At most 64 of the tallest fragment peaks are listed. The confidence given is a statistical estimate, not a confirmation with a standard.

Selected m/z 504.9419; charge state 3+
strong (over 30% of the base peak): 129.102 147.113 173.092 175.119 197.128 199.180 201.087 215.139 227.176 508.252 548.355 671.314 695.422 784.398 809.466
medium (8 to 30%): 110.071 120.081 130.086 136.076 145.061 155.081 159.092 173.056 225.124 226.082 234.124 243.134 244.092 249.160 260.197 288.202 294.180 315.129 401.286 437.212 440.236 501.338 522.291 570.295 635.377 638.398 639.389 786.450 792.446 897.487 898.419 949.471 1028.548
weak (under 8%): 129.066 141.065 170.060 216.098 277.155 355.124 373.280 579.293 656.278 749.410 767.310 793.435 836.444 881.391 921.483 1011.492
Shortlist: {"ELLENEFHQILK": 0.99}
Precursor error: +3.6 ppm
Backbone bonds with an ion: 7 of 11
Source protein: Hornerin (HRNR, Q86YZ3)
Species: Homo sapiens
What each peak is: a2 215.139, y1 147.113, y1-H2O 129.102, immonium F 120.081, b2 243.134, y1-NH3 130.086, y5 638.398, y2 260.197, y4 501.338, y7-NH3 897.487, y9-H2O^2 570.295, y8 1028.548, b2-H2O 225.124, immonium H 110.071, y3 373.280

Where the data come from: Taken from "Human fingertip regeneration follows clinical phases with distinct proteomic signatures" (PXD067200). The sample originates from Homo sapiens. Enzyme: trypsin. The instrument was Q Exactive HF.